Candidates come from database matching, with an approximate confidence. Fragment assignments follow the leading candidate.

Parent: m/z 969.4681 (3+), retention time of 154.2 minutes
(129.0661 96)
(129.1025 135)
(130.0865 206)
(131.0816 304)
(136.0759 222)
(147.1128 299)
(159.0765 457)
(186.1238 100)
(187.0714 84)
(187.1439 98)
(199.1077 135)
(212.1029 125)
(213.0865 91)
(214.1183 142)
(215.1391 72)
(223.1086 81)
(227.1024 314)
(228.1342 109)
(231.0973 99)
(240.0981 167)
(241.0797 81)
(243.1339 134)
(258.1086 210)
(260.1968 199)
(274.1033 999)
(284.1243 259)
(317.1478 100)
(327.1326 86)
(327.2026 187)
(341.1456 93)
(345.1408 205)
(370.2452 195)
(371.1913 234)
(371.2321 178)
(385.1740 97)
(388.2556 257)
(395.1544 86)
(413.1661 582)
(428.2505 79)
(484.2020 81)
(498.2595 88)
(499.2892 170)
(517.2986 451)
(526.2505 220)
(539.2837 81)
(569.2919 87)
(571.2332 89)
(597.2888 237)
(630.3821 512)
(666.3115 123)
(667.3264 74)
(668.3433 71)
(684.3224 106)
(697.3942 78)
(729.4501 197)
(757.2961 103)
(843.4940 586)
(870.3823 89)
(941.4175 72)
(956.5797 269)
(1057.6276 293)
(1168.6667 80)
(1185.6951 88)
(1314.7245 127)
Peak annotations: y1 (147.11); y2 (260.20); y3 (388.26); y4 (517.30); y5 (630.38); y6 (729.45); y7 (843.49); y8 (956.58); y9 (1057.63); y11 (1314.72); b2 (159.08); b3 (274.10); b4 (345.14); b6 (571.23); b8 (757.30); b9 (870.38); b10 (941.42); y1-H2O (129.10); y1-NH3 (130.09); y3-H2O (370.25); y3-NH3 (371.23); y4-H2O (499.29); y10-NH3 (1168.67); b4-H2O (327.13); a2 (131.08); a4 (317.15); int. NV-CO (186.12); int. AD (187.07); int. TI-CO (187.14); int. PE-CO (199.11); int. TE-H2O (213.09); int. NV (214.12); int. TI (215.14); int. PE (227.10); int. IN (228.13); int. TE (231.10); int. EQ-H2O (240.10); int. EL (243.13); int. EQ (258.11); int. DAP (284.12); int. INV (327.20); int. LEQ (371.19); int. DAPE (413.17); int. TINV (428.25); int. PEGEL (526.25); int. PEGELA (597.29); imm Y (136.08)
Candidates:
* SADAPEGELASYGNTEEQTINVLEQIK	0.99
Modifications: none; Bond coverage: 17 of 26

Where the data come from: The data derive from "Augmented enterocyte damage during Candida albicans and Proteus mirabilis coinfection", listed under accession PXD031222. Species listed for the study: Candida albicans and Proteus mirabilis HI4320. Protease for the digest: trypsin. The experiment used Q Exactive HF as its mass spectrometer.